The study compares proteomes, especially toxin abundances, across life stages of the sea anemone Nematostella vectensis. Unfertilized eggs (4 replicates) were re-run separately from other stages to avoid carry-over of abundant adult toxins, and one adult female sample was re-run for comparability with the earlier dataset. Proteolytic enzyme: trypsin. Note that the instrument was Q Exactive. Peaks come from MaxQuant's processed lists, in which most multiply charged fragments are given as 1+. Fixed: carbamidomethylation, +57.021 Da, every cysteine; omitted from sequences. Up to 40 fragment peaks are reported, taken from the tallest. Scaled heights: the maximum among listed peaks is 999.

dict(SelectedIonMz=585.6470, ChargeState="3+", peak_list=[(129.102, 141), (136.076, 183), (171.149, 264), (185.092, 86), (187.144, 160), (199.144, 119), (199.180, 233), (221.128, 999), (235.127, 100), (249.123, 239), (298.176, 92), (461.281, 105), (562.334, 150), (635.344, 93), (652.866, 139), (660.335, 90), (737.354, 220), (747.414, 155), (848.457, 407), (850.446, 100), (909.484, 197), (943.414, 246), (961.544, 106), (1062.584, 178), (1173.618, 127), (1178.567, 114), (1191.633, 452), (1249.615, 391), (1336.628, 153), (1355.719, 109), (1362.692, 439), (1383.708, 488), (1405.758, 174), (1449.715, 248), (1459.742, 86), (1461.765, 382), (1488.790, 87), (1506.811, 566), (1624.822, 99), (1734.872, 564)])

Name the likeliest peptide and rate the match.
TFTTIETITNATSARK (prob. 0.99)

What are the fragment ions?
y4+ = 461.281, y5+ = 562.334, y7+ = 747.414, y8+ = 848.457, y9+ = 961.544, y10+ = 1062.584, y11+ = 1191.633, y12++ = 652.866, y13+ = 1405.758, y14+ = 1506.811, b2+ = 249.123, y1-H2O+ = 129.102, y11-H2O+ = 1173.618, y14-H2O+ = 1488.790, a2+ = 221.128

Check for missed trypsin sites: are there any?
The peptide has 1, after R15.

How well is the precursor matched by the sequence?
Theoretical m/z = 585.6476, thus error = -1.1 ppm.

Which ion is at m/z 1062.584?
m/z 1062.584 represents y10+, namely the last 10 residues (TITNATSARK), charge 1+.